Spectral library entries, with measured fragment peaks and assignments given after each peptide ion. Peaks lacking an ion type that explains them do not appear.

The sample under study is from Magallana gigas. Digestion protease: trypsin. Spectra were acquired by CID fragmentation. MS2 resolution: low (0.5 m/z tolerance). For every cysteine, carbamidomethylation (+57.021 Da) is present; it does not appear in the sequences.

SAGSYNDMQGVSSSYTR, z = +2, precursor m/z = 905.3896
439.30 0.05 y3+
448.22 0.03 b5-H2O+
526.24 0.11 y4+
613.29 0.17 y5+
614.37 0.03 y5+ M+1
677.22 0.03 b7-H2O+
678.19 0.03 b7-NH3+
695.26 0.05 b7+
700.34 1.00 y6+
701.34 0.24 y6+ M+1
799.45 0.08 y7+
808.23 0.08 b8-H2O+
826.46 0.21 y15++
856.43 0.47 y8+
857.43 0.13 y8+ M+1
896.45 0.14 p-H2O++
936.40 0.06 b9-H2O+
954.43 0.07 b9+
955.37 0.02 b9+ M+1
967.40 0.03 y9-NH3+
984.46 0.25 y9+
985.44 0.10 y9+ M+1
993.33 0.04 b10-H2O+
1011.25 0.03 b10+
1082.45 0.02 a11+
1092.43 0.17 b11-H2O+
1110.39 0.21 b11+
1111.40 0.09 b11+ M+1
1115.50 0.15 y10+
1116.46 0.08 y10+ M+1
1179.52 0.03 b12-H2O+
1197.38 0.05 b12+
1230.51 0.11 y11+
1231.45 0.06 y11+ M+1
1266.58 0.02 b13-H2O+
1344.53 0.13 y12+
1345.63 0.07 y12+ M+1
1507.63 0.04 y13+
Posterior probability: 99%

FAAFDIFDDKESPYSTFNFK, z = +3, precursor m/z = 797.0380
502.41 0.19 y8++
665.43 0.10 b6+ or y11-H2O++
694.05 0.20 b12++
743.42 0.19 y6+
744.42 0.09 y6+ M+1
863.16 0.60 y14++
906.52 0.10 y7+
919.66 0.27 y15++
977.23 0.57 y16++
1003.48 0.26 y8+
1004.60 0.15 y8+ M+1
1050.72 0.55 y17++
1086.26 1.00 y18++
1121.88 0.14 y19++ or b19++
1386.59 0.13 b12+
Posterior probability: 99%

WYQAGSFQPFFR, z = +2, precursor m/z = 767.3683
322.25 0.14 y2+ or a2+
350.25 0.13 b2+
461.33 0.07 b3-NH3+
478.23 0.20 b3+
479.28 0.05 b3+ M+1
521.33 0.05 a4+
532.32 0.06 b4-NH3+
549.28 0.17 b4+
566.31 1.00 y4+
567.30 0.26 y4+ M+1
583.97 0.26 y10-H2O++
592.80 0.16 y10++
606.27 0.06 b5+
674.52 0.09 y11++
676.40 0.11 y5-H2O+
693.35 0.10 b6+
694.39 0.30 y5+
695.40 0.12 y5+ M+1
822.36 0.07 b7-H2O+
823.37 0.08 b7-NH3+
840.45 0.12 b7+
841.45 0.33 y6+
842.44 0.14 y6+ M+1
928.47 0.20 y7+
929.44 0.09 y7+ M+1
950.35 0.18 b8-H2O+
951.49 0.19 b8-NH3+
952.40 0.05 b8-NH3+ M+1
968.38 0.35 b8+
969.41 0.17 b8+ M+1
985.48 0.60 y8+
986.47 0.32 y8+ M+1
1038.39 0.05 y9-H2O+
1056.50 0.53 y9+
1057.49 0.28 y9+ M+1
1167.52 0.06 y10-NH3+
1184.57 0.31 y10+
1185.64 0.18 y10+ M+1
1359.73 0.06 b11+
1360.63 0.05 b11+ M+1
Posterior probability: 99%

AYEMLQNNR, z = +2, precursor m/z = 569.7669
207.11 0.11 a2+
235.14 0.13 b2+
364.24 0.13 b3+
403.29 0.29 y3+
531.17 0.78 y4+
532.31 0.24 y4+ M+1
534.31 0.56 y8++
560.57 1.00 p-H2O++
608.22 0.24 b5+
609.30 0.12 b5+ M+1
644.32 0.32 y5+
736.38 0.22 b6+
775.39 0.31 y6+
776.35 0.18 y6+ M+1
904.39 0.23 y7+
Posterior probability: 99%

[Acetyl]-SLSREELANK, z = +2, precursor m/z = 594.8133
226.11 0.15 b2-NH3+
244.16 0.08 y2-NH3+
261.20 0.19 y2+
332.26 0.09 y3+
445.33 0.30 y4+
486.32 0.13 b4+
530.60 0.19 y9++
585.62 0.71 p-H2O++
615.32 0.15 b5+
616.35 0.06 b5+ M+1
685.44 0.07 y6-H2O+
703.44 0.07 y6+
744.38 0.59 b6+
745.39 0.20 b6+ M+1
857.43 0.47 b7+
858.42 0.22 b7+ M+1
900.47 0.07 a8+
928.45 1.00 b8+
929.48 0.45 b8+ M+1
1042.52 0.41 b9+
Posterior probability: 99%